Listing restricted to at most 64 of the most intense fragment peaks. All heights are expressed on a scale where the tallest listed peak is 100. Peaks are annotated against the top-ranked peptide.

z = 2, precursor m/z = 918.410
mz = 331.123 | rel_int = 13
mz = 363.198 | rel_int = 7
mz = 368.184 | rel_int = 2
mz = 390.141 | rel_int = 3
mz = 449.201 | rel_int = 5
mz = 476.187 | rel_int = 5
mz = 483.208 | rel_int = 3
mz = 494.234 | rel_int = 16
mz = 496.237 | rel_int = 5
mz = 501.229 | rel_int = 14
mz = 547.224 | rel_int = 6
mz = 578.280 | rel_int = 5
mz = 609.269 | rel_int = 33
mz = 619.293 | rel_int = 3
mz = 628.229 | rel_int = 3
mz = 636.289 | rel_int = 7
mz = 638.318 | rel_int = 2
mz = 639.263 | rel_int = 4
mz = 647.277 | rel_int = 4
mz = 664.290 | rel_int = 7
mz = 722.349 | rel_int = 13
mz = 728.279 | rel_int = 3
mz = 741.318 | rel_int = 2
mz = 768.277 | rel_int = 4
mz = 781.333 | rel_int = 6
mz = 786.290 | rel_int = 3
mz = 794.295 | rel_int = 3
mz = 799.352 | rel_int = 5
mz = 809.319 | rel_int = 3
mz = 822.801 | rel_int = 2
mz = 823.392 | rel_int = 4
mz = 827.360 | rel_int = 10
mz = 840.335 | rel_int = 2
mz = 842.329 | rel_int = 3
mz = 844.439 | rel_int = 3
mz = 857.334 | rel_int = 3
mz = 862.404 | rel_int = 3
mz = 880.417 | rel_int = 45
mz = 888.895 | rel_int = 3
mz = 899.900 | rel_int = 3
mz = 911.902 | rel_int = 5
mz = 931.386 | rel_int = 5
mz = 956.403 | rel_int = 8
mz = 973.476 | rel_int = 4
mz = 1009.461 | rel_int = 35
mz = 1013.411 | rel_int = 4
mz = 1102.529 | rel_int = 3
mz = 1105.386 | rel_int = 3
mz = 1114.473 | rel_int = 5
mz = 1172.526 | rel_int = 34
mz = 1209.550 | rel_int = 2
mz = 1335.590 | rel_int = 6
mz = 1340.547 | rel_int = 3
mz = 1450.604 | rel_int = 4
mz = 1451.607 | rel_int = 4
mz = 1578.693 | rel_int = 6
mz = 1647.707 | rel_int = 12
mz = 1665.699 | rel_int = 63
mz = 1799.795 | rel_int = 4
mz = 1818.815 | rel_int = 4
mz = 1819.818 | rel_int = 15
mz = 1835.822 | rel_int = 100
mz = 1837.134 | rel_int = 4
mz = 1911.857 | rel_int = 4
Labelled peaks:
m/z 363.198: y3 +TSR
m/z 494.234: y4 +M
m/z 609.269: y5 +D
m/z 722.349: y6 +I
m/z 823.392: y7 +T
m/z 880.417: y8 +G
m/z 1009.461: y9 +E
m/z 1172.526: y10 +Y
m/z 1335.590: y11 +Y
m/z 1450.604: y12 +D
m/z 1578.693: y13 +Q
m/z 1665.699: y14 +S
m/z 501.229: b5
m/z 664.290: b6 +Y
m/z 827.360: b7 +Y
m/z 956.403: b8 +E
m/z 1013.411: b9 +G
m/z 1114.473: b10 +T
m/z 862.404: y8-H2O
m/z 496.237: y9-H2O^2
m/z 781.333: y13-NH3^2
m/z 1647.707: y14-H2O
m/z 647.277: b6-NH3
m/z 1209.550: b11-H2O
m/z 331.123: SQD internal
m/z 1451.607: y12 13C
Likeliest peptide: AVSQDYYEGTIDMTSR (confidence 99%)
PTMs: none
Chemical formula: C77H118N20O30S
Matched intensity: 60%
Bonds covered: 12 of 15
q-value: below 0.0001
Source protein: Ribonuclease R (rnr, A0A1M5HMR3)
Position in protein: 76-91
Observed mass: 1834.805 Da
Stretches of unproven order: A1-V2, T14-R16

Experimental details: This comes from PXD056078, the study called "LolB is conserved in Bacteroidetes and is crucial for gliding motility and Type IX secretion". Sample origin: Flavobacterium johnsoniae. Protease for the digest: trypsin. The mass spectrometer was timsTOF Pro.